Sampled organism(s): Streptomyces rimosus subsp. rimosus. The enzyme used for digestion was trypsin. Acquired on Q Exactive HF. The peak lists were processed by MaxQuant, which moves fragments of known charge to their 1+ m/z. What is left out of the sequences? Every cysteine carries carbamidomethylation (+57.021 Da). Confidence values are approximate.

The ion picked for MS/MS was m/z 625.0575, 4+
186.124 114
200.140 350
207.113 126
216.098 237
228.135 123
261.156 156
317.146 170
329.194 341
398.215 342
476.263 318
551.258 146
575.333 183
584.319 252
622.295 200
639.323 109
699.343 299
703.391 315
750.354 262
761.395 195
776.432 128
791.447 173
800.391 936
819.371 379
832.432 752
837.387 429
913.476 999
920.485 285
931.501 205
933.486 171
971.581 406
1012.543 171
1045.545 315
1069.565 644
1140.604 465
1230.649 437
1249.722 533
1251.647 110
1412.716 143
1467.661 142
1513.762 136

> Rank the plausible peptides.
NLGHEAQSFTGSQAGVITDSVHNK
Certainty: secure

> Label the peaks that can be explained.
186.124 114 ?
200.140 350 a2
207.113 126 ?
216.098 237 internal QS
228.135 123 b2
261.156 156 y2
317.146 170 ?
329.194 341 ?
398.215 342 y3
476.263 318 ?
551.258 146 b5
575.333 183 ?
584.319 252 y5
622.295 200 b6
639.323 109 ?
699.343 299 y6
703.391 315 ?
750.354 262 b7
761.395 195 ?
776.432 128 ?
791.447 173 ?
800.391 936 y7
819.371 379 b8-H2O
832.432 752 ?
837.387 429 b8
913.476 999 y8
920.485 285 ?
931.501 205 ?
933.486 171 ?
971.581 406 ?
1012.543 171 y9
1045.545 315 ?
1069.565 644 y10
1140.604 465 y11
1230.649 437 ?
1249.722 533 ?
1251.647 110 ?
1412.716 143 y14
1467.661 142 b15-H2O
1513.762 136 y15

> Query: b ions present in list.
b2, b5, b6, b7 and b8.